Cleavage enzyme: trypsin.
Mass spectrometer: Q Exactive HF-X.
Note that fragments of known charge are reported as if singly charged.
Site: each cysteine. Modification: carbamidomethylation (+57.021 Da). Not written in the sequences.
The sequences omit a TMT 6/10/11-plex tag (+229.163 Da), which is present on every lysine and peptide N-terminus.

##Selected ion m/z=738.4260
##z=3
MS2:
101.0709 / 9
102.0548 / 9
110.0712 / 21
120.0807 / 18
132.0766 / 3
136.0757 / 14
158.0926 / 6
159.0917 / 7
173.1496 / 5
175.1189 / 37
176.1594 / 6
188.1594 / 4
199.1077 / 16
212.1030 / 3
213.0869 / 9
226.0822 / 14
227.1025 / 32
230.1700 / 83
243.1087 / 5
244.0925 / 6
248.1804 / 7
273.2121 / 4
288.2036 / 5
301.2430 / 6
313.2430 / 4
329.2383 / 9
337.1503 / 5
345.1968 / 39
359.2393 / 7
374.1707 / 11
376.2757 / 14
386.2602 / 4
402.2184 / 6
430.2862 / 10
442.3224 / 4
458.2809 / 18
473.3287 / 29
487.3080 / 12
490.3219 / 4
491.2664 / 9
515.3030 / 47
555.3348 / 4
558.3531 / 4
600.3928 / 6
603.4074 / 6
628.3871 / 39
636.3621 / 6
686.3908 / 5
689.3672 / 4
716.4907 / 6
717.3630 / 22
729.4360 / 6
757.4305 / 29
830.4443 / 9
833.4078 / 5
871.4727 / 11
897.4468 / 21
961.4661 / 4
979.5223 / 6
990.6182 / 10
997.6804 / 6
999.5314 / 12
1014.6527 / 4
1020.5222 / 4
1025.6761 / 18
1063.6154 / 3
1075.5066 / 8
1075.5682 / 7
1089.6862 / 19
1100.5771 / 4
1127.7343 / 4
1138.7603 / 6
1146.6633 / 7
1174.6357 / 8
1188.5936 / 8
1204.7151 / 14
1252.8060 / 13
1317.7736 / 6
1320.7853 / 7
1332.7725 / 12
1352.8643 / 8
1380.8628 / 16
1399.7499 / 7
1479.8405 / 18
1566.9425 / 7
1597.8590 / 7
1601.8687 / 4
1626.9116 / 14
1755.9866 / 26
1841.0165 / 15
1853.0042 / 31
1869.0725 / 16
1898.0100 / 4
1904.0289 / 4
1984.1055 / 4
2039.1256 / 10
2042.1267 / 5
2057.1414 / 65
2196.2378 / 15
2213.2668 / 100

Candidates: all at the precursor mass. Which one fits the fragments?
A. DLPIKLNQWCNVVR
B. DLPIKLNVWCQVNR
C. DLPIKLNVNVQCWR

A

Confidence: 99%
Assignments: {"imm Q": 101.07, "y1-NH3+": 158.09, "imm W": 159.09, "y1+": 175.12, "intact tag": 230.17, "b1+": 345.20, "a2+": 430.29, "b2+": 458.28, "b3+": 555.33, "y6+": 833.41, "y7+": 961.47, "a5+": 997.68, "b5+": 1025.68, "y8+": 1075.51, "b6+": 1138.76, "y9+": 1188.59, "b7+": 1252.81, "a8+": 1352.86, "b8+": 1380.86, "b9+": 1566.94, "y12+": 1755.99, "b11+": 1841.02, "y13+": 1869.07, "precursor+": 2213.27}